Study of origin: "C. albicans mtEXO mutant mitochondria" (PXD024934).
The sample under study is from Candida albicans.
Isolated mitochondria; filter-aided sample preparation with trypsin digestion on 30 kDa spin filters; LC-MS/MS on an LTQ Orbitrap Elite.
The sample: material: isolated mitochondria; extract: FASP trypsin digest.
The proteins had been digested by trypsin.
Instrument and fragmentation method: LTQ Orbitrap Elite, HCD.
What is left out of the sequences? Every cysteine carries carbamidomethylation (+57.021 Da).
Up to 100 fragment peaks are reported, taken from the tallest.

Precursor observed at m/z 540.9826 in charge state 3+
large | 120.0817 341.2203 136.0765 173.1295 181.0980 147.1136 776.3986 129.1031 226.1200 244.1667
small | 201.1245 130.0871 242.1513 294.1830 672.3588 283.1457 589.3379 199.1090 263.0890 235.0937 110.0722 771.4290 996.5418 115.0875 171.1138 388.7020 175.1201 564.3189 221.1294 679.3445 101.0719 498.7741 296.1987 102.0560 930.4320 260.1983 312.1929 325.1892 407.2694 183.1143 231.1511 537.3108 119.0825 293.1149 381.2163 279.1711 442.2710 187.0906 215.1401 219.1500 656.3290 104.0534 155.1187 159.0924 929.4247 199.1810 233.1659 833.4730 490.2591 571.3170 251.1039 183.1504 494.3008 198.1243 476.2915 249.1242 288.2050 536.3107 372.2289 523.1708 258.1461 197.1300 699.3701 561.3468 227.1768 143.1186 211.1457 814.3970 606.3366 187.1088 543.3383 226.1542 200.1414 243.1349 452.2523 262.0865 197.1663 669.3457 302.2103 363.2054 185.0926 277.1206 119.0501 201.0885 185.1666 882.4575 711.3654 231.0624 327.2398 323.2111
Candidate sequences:
- LSIPTLPQVTTEPPK (almost certain, 99%)
Elemental formula: C74H125N17O23
Share of listed intensity explained: 36%
Backbone bonds with an ion: 8 of 14
Protein: Translocase of outer membrane 40 kDa subunit (TOM40, Q5AH14)
Position in protein: 17-31
Species: Candida albicans
Order not fixed by the main ion series: L1-S2, I3-L6, P7-Q8, T11-E12
Labelled peaks: 341.2203 is y3 | 173.1295 is a2 | 147.1136 is y1 | 129.1031 is y1-H2O | 244.1667 is y2 | 201.1245 is b2 | 130.0871 is y1-NH3 | 294.1830 is int IPT-H2O | 672.3588 is y6 | 771.4290 is y7 | 996.5418 is y9 | 171.1138 is y3++ | 101.0719 is imm(Q) | 498.7741 is y9++ | 296.1987 is b3-H2O | 102.0560 is imm(E) | 312.1929 is int IPT | 325.1892 is int PQV | 183.1143 is b2-H2O | 656.3290 is int PQVTTE | 490.2591 is y9-NH3++ | 571.3170 is y5 | 494.3008 is b5-H2O | 226.1542 is y2-H2O | 452.2523 is y4-H2O | 882.4575 is y8-NH3 | 323.2111 is y3-H2O
Looks chimeric with: KLEAFVDDYEFLK/3 at m/z 539.62, with 260.1983 is y2 | 407.2694 is y3 | 442.2710 is b4 | 536.3107 is y4 | 589.3379 is b5 | 699.3701 is y5 | 814.3970 is y6 | 929.4247 is y7